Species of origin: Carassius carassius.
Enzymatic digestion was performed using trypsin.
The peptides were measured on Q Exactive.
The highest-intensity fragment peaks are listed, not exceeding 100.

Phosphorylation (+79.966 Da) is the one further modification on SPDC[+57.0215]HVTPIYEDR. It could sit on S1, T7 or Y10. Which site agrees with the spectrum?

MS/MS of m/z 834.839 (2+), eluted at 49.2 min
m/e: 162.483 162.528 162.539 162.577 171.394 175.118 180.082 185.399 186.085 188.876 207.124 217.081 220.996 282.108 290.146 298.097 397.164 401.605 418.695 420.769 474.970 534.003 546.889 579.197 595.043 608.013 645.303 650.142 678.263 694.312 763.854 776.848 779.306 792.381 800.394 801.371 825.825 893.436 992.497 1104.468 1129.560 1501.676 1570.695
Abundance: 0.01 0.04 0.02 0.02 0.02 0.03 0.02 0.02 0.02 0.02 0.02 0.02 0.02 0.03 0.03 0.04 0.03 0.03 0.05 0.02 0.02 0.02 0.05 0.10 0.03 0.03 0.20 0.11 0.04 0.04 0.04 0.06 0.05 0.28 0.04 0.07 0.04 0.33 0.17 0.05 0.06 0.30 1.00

Modification at S1 explains y10++ at 645.303, y7 at 893.436 and y12 at 1501.676; modification at T7 does not. When tested against y6 at 792.381, y7 at 893.436 and y12 at 1501.676, the placement at S1 holds and the placement at Y10 does not. S1 is the modified position, so the peptide reads S[+79.9663]PDC[+57.0215]HVTPIYEDR.

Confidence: 99%
Fragment assignments: y1 at 175.118, b3-H3PO4 at 282.108, y2 at 290.146, internal C[+57.0215]H at 298.097, internal C[+57.0215]HV at 397.164, b5-H3PO4 at 579.197, y10++ at 645.303, b6-H3PO4 at 678.263, y11-NH3++ at 694.312, b7-H3PO4 at 779.306, y6 at 792.381, prec-H2O++ at 825.825, y7 at 893.436, y8 at 992.497, y9 at 1129.560, y12 at 1501.676